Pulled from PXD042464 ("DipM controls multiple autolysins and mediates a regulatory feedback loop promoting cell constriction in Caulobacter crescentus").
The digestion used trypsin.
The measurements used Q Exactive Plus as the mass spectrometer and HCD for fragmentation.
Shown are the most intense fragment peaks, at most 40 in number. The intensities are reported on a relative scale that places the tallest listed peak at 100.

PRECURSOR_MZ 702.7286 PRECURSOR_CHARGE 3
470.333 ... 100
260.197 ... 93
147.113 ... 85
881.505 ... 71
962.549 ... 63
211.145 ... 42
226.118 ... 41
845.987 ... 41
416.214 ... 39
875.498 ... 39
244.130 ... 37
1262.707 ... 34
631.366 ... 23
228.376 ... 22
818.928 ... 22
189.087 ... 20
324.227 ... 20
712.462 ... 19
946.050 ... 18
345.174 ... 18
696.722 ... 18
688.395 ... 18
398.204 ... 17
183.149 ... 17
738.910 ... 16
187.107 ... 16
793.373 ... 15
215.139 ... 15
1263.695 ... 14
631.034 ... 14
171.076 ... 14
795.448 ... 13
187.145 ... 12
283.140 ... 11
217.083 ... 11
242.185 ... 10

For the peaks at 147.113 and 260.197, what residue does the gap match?
Measured gap 113.084 versus residue mass 113.084: a match to leucine or isoleucine (L/I).

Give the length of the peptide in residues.
19 residues long.

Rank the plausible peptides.
TDKATLTIGDKSYELPILK - 99%

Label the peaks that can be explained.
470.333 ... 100 y4
260.197 ... 93 y2
147.113 ... 85 y1
881.505 ... 71 y16^2
962.549 ... 63 y8
211.145 ... 42 int. LP
226.118 ... 41 n/a
845.987 ... 41 y15^2
416.214 ... 39 b4
875.498 ... 39 n/a
244.130 ... 37 int. DK
1262.707 ... 34 y11
631.366 ... 23 n/a
228.376 ... 22 n/a
818.928 ... 22 b15^2
189.087 ... 20 a2
324.227 ... 20 int. LPI
712.462 ... 19 y6
946.050 ... 18 n/a
345.174 ... 18 b3
696.722 ... 18 precursor-H2O^3
688.395 ... 18 y12^2
398.204 ... 17 b4-H2O
183.149 ... 17 int. LP-CO
738.910 ... 16 y13^2
187.107 ... 16 n/a
793.373 ... 15 n/a
215.139 ... 15 int. TL
1263.695 ... 14 n/a
631.034 ... 14 n/a
171.076 ... 14 n/a
795.448 ... 13 n/a
187.145 ... 12 y3^2
283.140 ... 11 n/a
217.083 ... 11 b2
242.185 ... 10 y2-H2O

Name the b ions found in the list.
b2, b3, b4 and b15.

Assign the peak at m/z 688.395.
m/z 688.395 is due to y12^2, that is, the last 12 residues (IGDKSYELPILK), charge 2+.